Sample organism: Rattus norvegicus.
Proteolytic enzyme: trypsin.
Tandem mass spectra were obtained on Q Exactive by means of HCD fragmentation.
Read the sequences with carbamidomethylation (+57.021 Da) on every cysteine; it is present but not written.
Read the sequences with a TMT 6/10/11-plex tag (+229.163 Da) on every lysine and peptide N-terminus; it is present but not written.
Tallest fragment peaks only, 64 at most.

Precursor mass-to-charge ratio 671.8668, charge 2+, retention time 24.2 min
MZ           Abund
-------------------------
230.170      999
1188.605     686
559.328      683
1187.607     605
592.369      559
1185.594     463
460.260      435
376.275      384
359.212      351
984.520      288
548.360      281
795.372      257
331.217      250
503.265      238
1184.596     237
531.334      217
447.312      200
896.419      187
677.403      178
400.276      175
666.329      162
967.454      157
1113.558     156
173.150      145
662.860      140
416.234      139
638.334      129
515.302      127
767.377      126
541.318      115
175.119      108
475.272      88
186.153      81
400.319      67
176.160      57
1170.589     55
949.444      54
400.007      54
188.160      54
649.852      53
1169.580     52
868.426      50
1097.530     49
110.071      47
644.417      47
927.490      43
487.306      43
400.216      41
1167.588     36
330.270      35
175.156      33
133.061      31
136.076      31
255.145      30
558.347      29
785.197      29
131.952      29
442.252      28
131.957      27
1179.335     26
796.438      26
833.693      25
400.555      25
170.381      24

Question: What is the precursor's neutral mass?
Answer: The value is 1341.719 Da, the product of (m/z − 1.00728) and 2.

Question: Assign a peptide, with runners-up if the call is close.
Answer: EGSYETAK
Confidence: 0.99
Next best: none

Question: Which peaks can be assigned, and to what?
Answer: 136.076 = immonium Y, 230.170 = cleaved tag, 331.217 = a1, 359.212 = b1, 376.275 = y1, 416.234 = b2, 447.312 = y2, 475.272 = a3, 503.265 = b3, 531.334 = y3-NH3, 548.360 = y3, 638.334 = a4, 662.860 = p-H2O^2, 666.329 = b4, 677.403 = y4, 767.377 = a5, 795.372 = b5, 868.426 = a6, 896.419 = b6, 927.490 = y6, 949.444 = b7-H2O, 967.454 = b7, 984.520 = y7

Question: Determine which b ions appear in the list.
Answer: b1, b2, b3, b4, b5, b6 and b7.

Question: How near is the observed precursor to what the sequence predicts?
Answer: Expected m/z 671.8664; deviation +0.6 ppm.